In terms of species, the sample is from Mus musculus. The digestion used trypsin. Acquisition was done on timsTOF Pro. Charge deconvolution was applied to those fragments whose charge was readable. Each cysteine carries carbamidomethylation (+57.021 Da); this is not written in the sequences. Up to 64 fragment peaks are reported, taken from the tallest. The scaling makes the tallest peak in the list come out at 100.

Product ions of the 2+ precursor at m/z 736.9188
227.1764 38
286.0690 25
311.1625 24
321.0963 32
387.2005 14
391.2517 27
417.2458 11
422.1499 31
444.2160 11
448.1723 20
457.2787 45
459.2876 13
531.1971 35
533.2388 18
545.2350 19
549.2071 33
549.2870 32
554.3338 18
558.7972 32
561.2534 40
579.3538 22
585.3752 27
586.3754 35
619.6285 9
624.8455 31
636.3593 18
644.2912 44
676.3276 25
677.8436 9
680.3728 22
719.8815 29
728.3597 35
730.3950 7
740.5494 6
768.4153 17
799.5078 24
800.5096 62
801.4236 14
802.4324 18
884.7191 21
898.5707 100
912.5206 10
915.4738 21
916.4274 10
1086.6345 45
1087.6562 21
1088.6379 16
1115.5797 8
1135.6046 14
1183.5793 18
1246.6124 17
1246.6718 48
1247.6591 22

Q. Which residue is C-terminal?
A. K (lysine).

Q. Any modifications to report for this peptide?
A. None to report.

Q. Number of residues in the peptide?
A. 13 amino acid residues.

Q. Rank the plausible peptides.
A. ILCGMVTIKPNVK
Reliability: firm, 99%

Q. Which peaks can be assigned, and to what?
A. 457.28: y4+; 585.38: y5+; 799.51: y7+; 898.57: y8+; 1086.63: y10+; 1246.67: y11+; 680.37: y12++; 227.18: b2+; 391.25: y7-H2O++; 448.17: CGMV internal

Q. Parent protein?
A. Flavin-containing monooxygenase 3 (Fmo3, P97501), residues 292 to 304.